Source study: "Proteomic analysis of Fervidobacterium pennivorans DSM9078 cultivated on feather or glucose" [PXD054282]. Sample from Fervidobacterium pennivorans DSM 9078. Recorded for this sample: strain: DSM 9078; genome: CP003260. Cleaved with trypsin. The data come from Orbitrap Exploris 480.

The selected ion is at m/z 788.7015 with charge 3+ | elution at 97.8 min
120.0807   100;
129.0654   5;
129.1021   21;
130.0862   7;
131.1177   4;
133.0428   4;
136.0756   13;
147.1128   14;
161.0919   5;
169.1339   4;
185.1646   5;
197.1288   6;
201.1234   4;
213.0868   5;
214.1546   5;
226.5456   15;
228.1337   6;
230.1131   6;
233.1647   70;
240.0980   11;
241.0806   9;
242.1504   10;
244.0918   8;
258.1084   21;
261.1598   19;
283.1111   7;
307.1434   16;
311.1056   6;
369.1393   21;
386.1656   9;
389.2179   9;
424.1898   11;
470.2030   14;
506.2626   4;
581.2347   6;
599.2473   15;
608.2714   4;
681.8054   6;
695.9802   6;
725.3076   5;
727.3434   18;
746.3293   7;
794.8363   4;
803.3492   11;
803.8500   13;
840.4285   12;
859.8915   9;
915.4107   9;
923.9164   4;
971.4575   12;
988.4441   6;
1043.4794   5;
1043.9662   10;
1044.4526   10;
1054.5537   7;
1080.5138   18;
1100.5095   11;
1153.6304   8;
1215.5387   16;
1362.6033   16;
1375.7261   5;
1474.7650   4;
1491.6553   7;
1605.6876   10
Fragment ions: 147.1128 (y1 +K) | 307.1434 (y2 +C[+57.0215]) | 470.2030 (y3 +Y) | 599.2473 (y4 +E) | 727.3434 (y5 +K) | 840.4285 (y6 +L) | 1100.5095 (y8 +EM) | 1215.5387 (y9 +D) | 608.2714 (y9^2) | 1362.6033 (y10 +F) | 681.8054 (y10^2) | 1491.6553 (y11 +E) | 746.3293 (y11^2) | 1605.6876 (y12 +N) | 803.3492 (y12^2) | 859.8915 (y13^2 +L) | 923.9164 (y14^2 +Q) | 988.4441 (y15^2 +E) | 261.1598 (b2 +FL) | 389.2179 (b3 +Q) | 129.1021 (y1-H2O) | 130.0862 (y1-NH3) | 581.2347 (y4-H2O) | 794.8363 (y12-NH3^2) | 915.4107 (y14-NH3^2) | 1043.9662 (y16-NH3^2) | 233.1647 (a2) | 214.1546 (int(LQ-CO)) | 228.1337 (int(LN)) | 230.1131 (int(QE-CO)) | 240.0980 (int(QE-H2O)) | 242.1504 (int(LQ)) | 244.0918 (int(NE)) | 258.1084 (int(QE)) | 386.1656 (int(QEQ)) | 120.0807 (Imm-F) | 133.0428 (Imm-C(cam)) | 136.0756 (Imm-Y) | 803.8500 (y12^2 isotope)
Leading candidate: FLQEQLNEFDEMLKEYC[+57.0215]K
Certainty: 99%
Modifications: carbamidomethylation on C17
Precursor mass error: +0.5 ppm
Share of listed intensity explained: 75%
Protein: Transposase (Ferpe_1556, H9UDN0)
Location: 243-260
Protein's organism: Fervidobacterium pennivorans
Observed mass: 2363.083 Da